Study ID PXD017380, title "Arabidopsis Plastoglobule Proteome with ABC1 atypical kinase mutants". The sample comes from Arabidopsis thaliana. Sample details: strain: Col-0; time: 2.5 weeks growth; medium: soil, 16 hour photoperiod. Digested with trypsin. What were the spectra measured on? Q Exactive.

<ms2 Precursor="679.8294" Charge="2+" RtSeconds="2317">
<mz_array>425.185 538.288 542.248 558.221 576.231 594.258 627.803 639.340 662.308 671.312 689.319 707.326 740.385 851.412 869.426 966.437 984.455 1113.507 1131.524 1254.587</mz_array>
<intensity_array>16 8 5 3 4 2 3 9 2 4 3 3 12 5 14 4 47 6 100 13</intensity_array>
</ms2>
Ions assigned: 538.29 y(4), 639.34 y(5) +T, 740.39 y(6) +T, 869.43 y(7) +E, 984.46 y(8) +D, 1131.52 y(9) +F, 851.41 y(7)-H2O, 966.44 y(8)-H2O, 1113.51 y(9)-H2O, 671.31 precursor-NH3++
Plausible peptides:
1. NLFDETTLYDK, probability 99%
Modified residues: none | Monoisotopic mass: 1357.6402 Da | Error: +3.0 ppm | Share of listed intensity explained: 80% | Cleavages seen: 6 of 10 | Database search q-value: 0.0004